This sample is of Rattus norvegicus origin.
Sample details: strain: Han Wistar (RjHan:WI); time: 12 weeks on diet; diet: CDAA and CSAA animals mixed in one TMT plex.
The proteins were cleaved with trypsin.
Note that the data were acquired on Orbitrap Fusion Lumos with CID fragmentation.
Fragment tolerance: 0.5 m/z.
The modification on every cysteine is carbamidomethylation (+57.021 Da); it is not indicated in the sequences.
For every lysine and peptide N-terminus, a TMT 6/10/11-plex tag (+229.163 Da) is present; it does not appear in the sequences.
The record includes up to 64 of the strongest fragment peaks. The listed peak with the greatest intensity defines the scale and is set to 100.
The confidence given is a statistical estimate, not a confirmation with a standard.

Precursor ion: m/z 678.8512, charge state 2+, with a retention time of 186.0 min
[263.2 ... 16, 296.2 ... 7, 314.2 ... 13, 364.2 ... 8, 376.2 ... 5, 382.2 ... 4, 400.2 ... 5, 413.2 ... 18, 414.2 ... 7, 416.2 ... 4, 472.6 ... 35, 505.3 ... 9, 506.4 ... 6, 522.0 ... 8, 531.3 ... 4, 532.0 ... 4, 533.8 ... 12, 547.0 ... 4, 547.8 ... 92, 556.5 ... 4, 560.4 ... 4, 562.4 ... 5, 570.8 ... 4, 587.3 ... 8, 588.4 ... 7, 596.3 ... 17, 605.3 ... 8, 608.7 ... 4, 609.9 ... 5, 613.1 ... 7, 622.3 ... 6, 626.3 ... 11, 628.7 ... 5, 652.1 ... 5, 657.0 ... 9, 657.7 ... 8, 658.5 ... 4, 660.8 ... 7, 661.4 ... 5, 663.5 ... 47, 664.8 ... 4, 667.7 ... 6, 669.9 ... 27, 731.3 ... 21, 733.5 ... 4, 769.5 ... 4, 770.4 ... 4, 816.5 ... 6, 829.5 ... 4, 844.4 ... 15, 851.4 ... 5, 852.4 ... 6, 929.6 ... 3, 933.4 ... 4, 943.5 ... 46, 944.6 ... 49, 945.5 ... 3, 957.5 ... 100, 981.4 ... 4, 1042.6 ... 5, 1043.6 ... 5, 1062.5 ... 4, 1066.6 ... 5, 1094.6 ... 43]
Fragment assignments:
263.2: y2 +PF
400.2: y3 +H
626.3: y5 +LL
314.2: y5²⁺
416.2: b2 +AD
731.3: b5 +AED
844.4: b6 +L
957.5: b7 +L
1094.6: b8 +H
547.8: b8²⁺
596.3: b9²⁺ +P
382.2: y3-H2O
852.4: y7-H2O
587.3: b9-H2O²⁺
816.5: a6
929.6: a7
1066.6: a8
669.9: parent-H2O²⁺
Putative peptide: ADAEDLLHPF - 0.98
PTMs: only the fixed ones; Mass error: -3.4 ppm; Explained intensity: 48%; Bond coverage: 6 of 9; Neutral mass: 1355.688 Da; Termini: one end was not made by the enzyme